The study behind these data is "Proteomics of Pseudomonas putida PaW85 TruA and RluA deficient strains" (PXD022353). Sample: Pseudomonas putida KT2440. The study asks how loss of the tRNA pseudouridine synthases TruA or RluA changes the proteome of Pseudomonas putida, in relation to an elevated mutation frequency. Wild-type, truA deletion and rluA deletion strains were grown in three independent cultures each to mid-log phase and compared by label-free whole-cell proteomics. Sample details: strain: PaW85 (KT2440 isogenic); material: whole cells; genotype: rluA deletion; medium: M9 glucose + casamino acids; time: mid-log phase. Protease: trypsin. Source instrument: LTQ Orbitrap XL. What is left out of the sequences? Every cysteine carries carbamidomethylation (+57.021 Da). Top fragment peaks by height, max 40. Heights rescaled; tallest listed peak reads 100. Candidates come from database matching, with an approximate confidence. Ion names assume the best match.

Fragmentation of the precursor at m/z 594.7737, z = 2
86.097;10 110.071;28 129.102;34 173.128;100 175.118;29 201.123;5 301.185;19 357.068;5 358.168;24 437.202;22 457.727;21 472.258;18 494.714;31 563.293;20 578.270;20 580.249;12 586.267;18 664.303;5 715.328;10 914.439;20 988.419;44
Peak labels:
ion	m/z
y1 +R	175.118
y5	578.270
y6 +H	715.328
y6^2+	358.168
y8^2+ +GT	437.202
y9 +D	988.419
y9^2+	494.714
b2 +SI	201.123
a2	173.128
Imm-L/I	86.097
Imm-H	110.071
Likeliest peptide: SIDGTHNAMSR (near certain, 99%)
Mods: none; Elemental formula: C46H77N17O18S; Monoisotopic mass: 1187.5353 Da; Mass error: -2.1 ppm; Source protein: Metal-pseudopaline receptor CntO (PP_4606, Q88E62); Position in protein: 418-428; Organism: Pseudomonas putida; Neutral mass: 1187.533 Da; Order taken from the database: S1-I2, G4-T5, N7-S10